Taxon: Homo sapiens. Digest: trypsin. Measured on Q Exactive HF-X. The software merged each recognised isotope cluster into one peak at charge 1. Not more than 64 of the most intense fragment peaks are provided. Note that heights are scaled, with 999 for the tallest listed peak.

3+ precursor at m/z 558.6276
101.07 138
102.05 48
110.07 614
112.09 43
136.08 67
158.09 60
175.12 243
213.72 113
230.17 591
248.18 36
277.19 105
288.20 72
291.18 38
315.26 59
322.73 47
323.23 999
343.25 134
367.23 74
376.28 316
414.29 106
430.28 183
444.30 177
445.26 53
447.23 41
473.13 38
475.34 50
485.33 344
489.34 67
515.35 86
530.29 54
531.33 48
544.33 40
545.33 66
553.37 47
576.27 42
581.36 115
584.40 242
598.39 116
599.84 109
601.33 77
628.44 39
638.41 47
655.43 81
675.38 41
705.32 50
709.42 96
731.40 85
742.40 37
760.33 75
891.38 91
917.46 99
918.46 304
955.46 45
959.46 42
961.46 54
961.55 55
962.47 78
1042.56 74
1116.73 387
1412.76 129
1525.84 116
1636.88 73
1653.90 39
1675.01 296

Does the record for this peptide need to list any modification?
Yes, a TMT 6/10/11-plex tag on the N-terminus.

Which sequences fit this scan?
(+229.16)-LAAVAQGEEENASR
How sure: 0.99

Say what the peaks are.
* 175.12 = y1
* 447.23 = y4
* 576.27 = y5
* 705.32 = y6
* 891.38 = y8
* 343.25 = b1
* 414.29 = b2
* 485.33 = b3
* 584.40 = b4
* 655.43 = b5
* 158.09 = y1-17
* 315.26 = a1
* 101.07 = immonium Q
* 102.05 = immonium E
* 112.09 = immonium R-17
* 230.17 = cleaved tag

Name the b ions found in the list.
b1, b2, b3, b4 and b5.